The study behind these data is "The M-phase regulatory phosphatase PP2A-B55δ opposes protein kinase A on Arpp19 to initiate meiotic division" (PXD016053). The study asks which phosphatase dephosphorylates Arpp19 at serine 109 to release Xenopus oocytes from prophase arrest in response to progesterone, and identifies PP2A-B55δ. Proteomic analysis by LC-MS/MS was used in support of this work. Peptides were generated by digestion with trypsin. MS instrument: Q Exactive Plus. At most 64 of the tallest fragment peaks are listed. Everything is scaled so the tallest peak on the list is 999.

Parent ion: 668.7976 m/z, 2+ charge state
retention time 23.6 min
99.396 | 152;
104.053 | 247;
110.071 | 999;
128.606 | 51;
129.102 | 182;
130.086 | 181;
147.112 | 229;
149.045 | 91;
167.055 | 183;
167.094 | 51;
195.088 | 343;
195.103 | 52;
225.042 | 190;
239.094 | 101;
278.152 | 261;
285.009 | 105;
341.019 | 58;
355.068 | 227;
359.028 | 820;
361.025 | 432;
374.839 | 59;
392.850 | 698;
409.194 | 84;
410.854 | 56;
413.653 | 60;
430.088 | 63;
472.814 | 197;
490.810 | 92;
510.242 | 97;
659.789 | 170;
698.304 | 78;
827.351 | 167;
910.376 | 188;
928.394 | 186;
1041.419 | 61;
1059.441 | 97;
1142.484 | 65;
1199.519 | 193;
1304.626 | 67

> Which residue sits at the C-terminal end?
Lysine, K.

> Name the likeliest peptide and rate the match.
HGDSSTLETMMK (99%)

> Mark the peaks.
  104.053 immonium M
  110.071 immonium H
  129.102 y1-H2O
  130.086 y1-NH3
  147.112 y1
  167.094 a2
  195.088 b2
  278.152 y2
  409.194 y3
  510.242 y4
  659.789 precursor-H2O++
  698.304 b7
  827.351 b8
  910.376 b9-H2O
  928.394 b9
  1041.419 b10-H2O
  1059.441 b10
  1199.519 y11